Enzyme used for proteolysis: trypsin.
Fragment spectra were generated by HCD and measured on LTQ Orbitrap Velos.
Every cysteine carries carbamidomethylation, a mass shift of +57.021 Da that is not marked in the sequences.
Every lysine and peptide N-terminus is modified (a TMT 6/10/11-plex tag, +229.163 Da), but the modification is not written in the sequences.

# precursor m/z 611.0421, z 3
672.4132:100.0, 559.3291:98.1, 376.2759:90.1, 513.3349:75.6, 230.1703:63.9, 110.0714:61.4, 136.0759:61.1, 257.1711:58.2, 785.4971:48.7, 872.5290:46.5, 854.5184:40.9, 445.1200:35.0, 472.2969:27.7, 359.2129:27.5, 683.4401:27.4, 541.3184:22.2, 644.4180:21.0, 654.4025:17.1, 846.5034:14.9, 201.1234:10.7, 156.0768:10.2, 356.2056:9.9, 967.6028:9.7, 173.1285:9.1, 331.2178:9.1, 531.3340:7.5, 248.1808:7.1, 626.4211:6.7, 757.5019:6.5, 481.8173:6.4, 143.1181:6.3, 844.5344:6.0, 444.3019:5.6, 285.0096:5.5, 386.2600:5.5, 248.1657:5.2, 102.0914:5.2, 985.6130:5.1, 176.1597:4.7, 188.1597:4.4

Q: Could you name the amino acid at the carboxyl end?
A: Residue: arginine (R).

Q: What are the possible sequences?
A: LSRPYLVELLSRR [very strong]

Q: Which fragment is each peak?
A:
cleaved tag: 230.1703
Imm-Y: 136.0759
y7: 872.5290
y7-H2O: 854.5184
b4: 683.4401
y5: 644.4180
b5: 846.5034
y8-H2O: 967.6028
y2: 331.2178
y4: 531.3340
y8: 985.6130

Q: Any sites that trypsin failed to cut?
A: After R12; 1 in total.